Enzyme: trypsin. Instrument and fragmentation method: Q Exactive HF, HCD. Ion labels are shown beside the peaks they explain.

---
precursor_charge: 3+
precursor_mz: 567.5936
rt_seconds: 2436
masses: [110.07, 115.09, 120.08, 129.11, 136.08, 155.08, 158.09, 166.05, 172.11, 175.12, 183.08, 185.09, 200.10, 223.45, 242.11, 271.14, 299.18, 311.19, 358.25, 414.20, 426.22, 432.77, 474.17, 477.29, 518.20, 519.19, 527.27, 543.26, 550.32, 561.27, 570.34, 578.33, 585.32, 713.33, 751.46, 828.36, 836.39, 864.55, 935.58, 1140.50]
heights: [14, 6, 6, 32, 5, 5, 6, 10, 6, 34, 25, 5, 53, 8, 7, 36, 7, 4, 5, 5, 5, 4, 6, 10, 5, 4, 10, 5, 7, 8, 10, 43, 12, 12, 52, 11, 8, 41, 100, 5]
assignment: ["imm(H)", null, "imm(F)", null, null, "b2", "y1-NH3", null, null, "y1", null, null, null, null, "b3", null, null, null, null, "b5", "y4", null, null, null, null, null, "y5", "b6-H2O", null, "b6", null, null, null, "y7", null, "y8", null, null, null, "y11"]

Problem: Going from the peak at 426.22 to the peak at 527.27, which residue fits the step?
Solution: Observed difference: 101.05. Matching residue: threonine (T). Residue mass: 101.05.

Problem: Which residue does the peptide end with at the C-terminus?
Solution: That is arginine (R).

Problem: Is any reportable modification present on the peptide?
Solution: No modifications to list.

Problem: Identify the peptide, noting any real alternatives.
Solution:
1) PGSTAFPSQDGETGGHR [99%]